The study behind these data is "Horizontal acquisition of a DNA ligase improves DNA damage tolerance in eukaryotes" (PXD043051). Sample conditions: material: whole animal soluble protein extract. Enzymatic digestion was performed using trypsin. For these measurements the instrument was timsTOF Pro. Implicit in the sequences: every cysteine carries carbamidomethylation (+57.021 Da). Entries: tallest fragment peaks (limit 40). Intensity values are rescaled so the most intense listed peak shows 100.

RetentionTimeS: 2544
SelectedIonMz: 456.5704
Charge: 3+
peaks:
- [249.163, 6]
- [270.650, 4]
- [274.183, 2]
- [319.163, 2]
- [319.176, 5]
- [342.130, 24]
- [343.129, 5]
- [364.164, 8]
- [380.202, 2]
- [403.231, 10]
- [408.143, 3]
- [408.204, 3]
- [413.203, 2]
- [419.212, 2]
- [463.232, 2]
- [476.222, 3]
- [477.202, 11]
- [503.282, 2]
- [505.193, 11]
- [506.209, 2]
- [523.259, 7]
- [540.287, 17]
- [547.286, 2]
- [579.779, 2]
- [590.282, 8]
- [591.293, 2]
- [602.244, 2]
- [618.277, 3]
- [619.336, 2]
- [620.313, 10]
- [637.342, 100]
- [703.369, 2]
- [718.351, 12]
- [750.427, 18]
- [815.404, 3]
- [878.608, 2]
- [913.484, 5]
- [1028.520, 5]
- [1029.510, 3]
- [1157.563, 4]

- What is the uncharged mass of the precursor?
  Neutral mass: 1366.689 Da; formula: (m/z − 1.00728) × 3.

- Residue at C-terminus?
  Arginine (R).

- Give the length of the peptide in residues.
  Number of residues: 11.

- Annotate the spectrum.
  * 274.183 = y2+ +VR
* 403.231 = y3+ +E
* 540.287 = y4+ +H
* 270.650 = y4++
* 637.342 = y5+ +P
* 319.176 = y5++
* 750.427 = y6+ +I
* 913.484 = y7+ +Y
* 1028.520 = y8+ +D
* 1157.563 = y9+ +E
* 618.277 = b5+
* 523.259 = y4-NH3+
* 619.336 = y5-H2O+
* 620.313 = y5-NH3+
* 590.282 = a5+
* 342.130 = int(PED)
* 364.164 = int(PHE)
* 408.143 = int(EDY)
* 463.232 = int(PHEV)
* 505.193 = int(PEDY)

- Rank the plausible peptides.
  LPEDYIPHEVR
Confidence: 99%

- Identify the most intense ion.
  The ion y5+ gives the peak at m/z 637.342; it corresponds to the last 5 residues (PHEVR), charge 1+.